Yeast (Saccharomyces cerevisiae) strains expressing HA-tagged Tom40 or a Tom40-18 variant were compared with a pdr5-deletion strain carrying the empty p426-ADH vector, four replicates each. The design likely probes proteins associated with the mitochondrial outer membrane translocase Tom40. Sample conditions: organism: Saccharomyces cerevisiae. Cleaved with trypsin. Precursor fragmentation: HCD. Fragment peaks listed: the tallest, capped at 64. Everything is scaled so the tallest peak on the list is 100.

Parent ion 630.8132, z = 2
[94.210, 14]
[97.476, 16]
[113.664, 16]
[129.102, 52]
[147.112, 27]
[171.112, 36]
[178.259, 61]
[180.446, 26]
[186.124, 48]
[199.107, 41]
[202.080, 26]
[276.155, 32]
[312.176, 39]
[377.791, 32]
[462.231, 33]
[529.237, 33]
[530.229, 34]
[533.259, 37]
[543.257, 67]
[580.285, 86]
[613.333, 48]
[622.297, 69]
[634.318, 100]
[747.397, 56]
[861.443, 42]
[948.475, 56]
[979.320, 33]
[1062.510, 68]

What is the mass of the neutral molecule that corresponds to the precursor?
The neutral mass is 1259.612 Da, from (m/z − 1.00728) × 2.

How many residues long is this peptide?
12 amino acid residues.

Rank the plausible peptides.
  TPNSNLTANSNK	0.99

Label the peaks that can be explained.
129.102 = y1-18; 147.112 = y1; 171.112 = a2; 199.107 = b2; 202.080 = internal NS; 462.231 = y4; 533.259 = y5; 580.285 = y11(2+); 622.297 = p-17(2+); 634.318 = y6; 747.397 = y7; 861.443 = y8; 948.475 = y9; 1062.510 = y10

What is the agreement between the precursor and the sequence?
Theoretical m/z 630.8126; mass error +1.0 ppm.

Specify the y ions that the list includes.
y1, y4, y5, y6, y7, y8, y9, y10 and y11.